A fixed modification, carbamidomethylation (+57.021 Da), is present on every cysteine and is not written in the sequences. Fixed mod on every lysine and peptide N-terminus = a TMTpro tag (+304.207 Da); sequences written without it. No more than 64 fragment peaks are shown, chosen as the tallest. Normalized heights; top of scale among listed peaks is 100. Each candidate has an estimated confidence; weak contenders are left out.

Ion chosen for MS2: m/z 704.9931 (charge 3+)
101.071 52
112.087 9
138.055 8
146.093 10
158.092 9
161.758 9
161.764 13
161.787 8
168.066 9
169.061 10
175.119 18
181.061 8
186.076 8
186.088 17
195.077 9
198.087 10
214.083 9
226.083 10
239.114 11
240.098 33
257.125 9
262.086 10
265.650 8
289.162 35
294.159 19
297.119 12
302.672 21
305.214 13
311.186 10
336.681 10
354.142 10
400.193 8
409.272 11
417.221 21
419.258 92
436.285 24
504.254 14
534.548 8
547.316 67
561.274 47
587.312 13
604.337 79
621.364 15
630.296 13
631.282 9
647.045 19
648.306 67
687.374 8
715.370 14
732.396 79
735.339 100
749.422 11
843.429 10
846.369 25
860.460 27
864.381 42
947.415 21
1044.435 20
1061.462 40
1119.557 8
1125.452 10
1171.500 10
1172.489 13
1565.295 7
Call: NQGQQQNM[+15.9949]ESSGSQGGR
Probability: 99%
Close rivals: -
Modifications: oxidation on M8 | Molecular formula: C74[13C]7H134N28[15N]2O34S | Calculated mass: 2111.9575 Da | Intensity explained: 71% | Bond coverage: 14 of 16 | Source protein: TATA-binding protein-associated factor 2N (TAF15, Q92804) | Location: 85-101 | Protein's organism: Homo sapiens | Peptide ends: one end was not made by the enzyme | Stretches of unproven order: N7-M8
Ion assignments:
ion	m/z
y1	175.119
y3	289.162
y4	417.221
y5	504.254
y6	561.274
y7	648.306
y8	735.339
y9	864.381
y11	1125.452
b1	419.258
b2	547.316
b3	604.337
b4	732.396
b5	860.460
y1-NH3	158.092
y4-NH3	400.193
y7-H2O	630.296
y7-NH3	631.282
y9-H2O	846.369
y10-CH4SO	947.415
y11-CH4SO	1061.462
b3-NH3	587.312
b4-NH3	715.370
b5-NH3	843.429
int(QG)	186.088
int(QQ)	257.125
int(NM[+15.9949])	262.086
immonium Q	101.071
immonium R-NH3	112.087
whole tag	305.214

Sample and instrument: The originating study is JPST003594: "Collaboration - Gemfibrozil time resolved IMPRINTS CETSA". Origin (species): Homo sapiens. Conditions of this sample: strain: PC3; fraction: 18. The enzyme used for digestion was trypsin. Recorded with HCD fragmentation (instrument: Q Exactive).